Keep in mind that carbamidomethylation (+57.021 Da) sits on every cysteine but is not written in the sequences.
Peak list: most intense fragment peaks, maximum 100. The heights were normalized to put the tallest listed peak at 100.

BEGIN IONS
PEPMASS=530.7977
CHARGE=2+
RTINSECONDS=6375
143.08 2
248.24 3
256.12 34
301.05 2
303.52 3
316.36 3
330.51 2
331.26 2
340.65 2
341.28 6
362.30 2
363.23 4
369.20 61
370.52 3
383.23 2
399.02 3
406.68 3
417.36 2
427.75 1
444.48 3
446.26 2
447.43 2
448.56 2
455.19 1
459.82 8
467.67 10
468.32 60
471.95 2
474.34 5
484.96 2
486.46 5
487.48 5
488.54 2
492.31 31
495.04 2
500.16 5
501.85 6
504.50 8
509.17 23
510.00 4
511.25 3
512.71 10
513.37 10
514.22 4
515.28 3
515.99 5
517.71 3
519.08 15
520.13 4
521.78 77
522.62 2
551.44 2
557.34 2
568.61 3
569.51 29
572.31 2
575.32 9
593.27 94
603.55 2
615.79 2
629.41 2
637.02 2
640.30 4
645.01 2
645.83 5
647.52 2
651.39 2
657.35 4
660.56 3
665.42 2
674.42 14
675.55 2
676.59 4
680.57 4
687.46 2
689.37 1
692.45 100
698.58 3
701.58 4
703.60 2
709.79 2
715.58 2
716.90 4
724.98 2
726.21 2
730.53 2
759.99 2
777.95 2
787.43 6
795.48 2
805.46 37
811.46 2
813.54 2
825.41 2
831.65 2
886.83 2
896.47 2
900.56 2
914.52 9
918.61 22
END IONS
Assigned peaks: y2 +TK 248.24, y3 +D 363.23, y4 +E 492.31, y5 +T 593.27, y6 +V 692.45, y7 +L 805.46, y8 +L 918.61, y8++ 459.82, b1 +[Carbamyl]-V 143.08, b2 +L 256.12, b3 +L 369.20, b4 +V 468.32, b5 +T 569.51, b6 +E 698.58, b7 +D 813.54, b8 +T 914.52, y4-H2O 474.34, y5-H2O 575.32, y6-H2O 674.42, y7-H2O 787.43, y8-H2O 900.56, b5-H2O 551.44, b6-H2O 680.57, b7-H2O 795.48, a3 341.28, prec-H2O++ 521.78, y6-H2O M+1 675.55
Putative IDs: {"[Carbamyl]-VLLVTEDTK": 0.90}
Modifications: carbamylation on the N-terminus
Calculated mass: 1059.5812 Da
Precursor mass error: -0.3 ppm
Intensity explained: 71%
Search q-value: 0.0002
Source protein: 2-oxoisovalerate dehydrogenase subunit beta (bfmBAB, P37941)
Protein positions: 257-265
Protein's organism: Bacillus subtilis
Residues the ladder does not order: none

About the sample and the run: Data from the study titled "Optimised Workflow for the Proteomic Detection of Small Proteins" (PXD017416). Species of origin: Bacillus subtilis subsp. subtilis str. 168. Sample details: strain: 168 trp+; material: cells; extract: Lys-C digest; method: LTQ Orbitrap Elite, CID. Peptides were fragmented with CID. Fragment masses are of low resolution, good to about 0.5 m/z.